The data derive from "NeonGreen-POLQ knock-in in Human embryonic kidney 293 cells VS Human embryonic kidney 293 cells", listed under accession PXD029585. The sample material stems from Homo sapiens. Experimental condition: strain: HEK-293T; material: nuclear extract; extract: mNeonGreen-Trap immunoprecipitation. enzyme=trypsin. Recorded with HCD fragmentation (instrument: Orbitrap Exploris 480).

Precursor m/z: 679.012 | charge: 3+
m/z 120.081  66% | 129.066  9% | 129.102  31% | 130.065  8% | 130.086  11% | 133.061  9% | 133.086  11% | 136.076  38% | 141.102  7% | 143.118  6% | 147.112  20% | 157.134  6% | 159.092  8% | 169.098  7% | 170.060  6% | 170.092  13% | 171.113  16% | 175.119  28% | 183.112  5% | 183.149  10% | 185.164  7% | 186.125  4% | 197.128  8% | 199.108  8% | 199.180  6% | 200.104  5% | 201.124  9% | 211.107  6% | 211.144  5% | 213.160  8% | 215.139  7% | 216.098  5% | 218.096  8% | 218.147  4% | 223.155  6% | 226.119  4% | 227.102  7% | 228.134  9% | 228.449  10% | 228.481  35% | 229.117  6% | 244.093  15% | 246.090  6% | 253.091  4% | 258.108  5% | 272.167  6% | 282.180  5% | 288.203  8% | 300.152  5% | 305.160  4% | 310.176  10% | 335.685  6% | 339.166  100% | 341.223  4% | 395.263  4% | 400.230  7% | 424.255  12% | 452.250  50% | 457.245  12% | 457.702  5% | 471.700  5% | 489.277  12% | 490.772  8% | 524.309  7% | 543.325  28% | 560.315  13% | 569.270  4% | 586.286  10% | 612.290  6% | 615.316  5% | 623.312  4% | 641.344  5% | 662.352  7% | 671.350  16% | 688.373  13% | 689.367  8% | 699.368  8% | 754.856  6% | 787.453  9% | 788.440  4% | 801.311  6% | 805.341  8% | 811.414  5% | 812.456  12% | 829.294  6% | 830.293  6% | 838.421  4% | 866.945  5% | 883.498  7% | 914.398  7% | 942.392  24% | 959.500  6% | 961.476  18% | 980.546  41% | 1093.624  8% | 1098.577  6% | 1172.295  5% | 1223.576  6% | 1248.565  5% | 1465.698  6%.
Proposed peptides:
1) IGDQEFDHLPALLEFYK [confident, 99%]
Elemental formula: C96H139N21O28
Theoretical neutral mass: 2034.0098 Da
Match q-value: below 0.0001
Protein match: Crk-like protein (CRKL, P46109)
Location: 73-89
Measured neutral mass: 2034.014 Da
Ion assignments: 147.112: y1, 310.176: y2, 457.245: y3, 586.286: y4, 699.368: y5, 812.456: y6, 883.498: y7, 980.546: y8, 490.772: y8(2+), 1093.624: y9, 811.414: y13(2+), 961.476: y16(2+), 171.113: b2, 805.341: b7, 942.392: b8, 471.700: b8(2+), 1223.576: b11, 612.290: b11(2+), 129.102: y1-H2O, 130.086: y1-NH3, 569.270: y4-NH3, 866.945: y14-NH3(2+), 143.118: a2, 914.398: a8, 282.180: internal LPA, 395.263: internal LPAL, 524.309: internal PALLE, 120.081: immonium F, 136.076: immonium Y